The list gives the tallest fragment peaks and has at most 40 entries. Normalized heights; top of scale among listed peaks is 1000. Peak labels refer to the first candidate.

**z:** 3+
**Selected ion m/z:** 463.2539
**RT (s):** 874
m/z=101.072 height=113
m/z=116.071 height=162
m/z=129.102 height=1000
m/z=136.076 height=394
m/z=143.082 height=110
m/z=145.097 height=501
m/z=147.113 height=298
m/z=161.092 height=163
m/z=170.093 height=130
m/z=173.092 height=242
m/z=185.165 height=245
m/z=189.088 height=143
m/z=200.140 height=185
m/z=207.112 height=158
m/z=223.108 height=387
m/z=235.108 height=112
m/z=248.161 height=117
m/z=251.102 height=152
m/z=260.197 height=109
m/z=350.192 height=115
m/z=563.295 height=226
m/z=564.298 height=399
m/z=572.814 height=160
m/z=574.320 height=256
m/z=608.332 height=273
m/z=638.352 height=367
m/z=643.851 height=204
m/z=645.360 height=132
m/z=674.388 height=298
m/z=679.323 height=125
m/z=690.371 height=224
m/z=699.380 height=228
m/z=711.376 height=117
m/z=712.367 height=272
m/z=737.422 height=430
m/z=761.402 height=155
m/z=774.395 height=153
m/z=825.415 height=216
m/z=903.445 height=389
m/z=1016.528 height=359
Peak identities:
y1-H2O	129.102
a2	145.097
y10-NH3²⁺	564.298
y8	903.445
y9	1016.528
y1	147.113
y11²⁺	608.332
y5	574.320
b2	173.092
y12²⁺	643.851
y10²⁺	572.814
y7	774.395
y6	645.360
y2	260.197
Possible identities: {"TAAKIEEANEALK": "99%"}
PTMs: none
Chemical formula: C59H102N16O22
Precursor mass error: +3.2 ppm
Backbone bonds with an ion: 10 of 12
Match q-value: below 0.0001
Protein's organism: Cellulophaga lytica
Observed mass: 1386.740 Da
Order not shown by the fragments: N9-A11

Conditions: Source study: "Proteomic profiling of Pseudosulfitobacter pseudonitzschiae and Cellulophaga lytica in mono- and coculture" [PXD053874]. Organisms in this study: Cellulophaga lytica and Pseudosulfitobacter pseudonitzschiae. Sample details: material: cells from agar colonies; medium: RMAR agar (1.2% agar). Proteins were subjected to digestion with trypsin. MS instrument: Orbitrap Exploris 480 | fragmentation: HCD.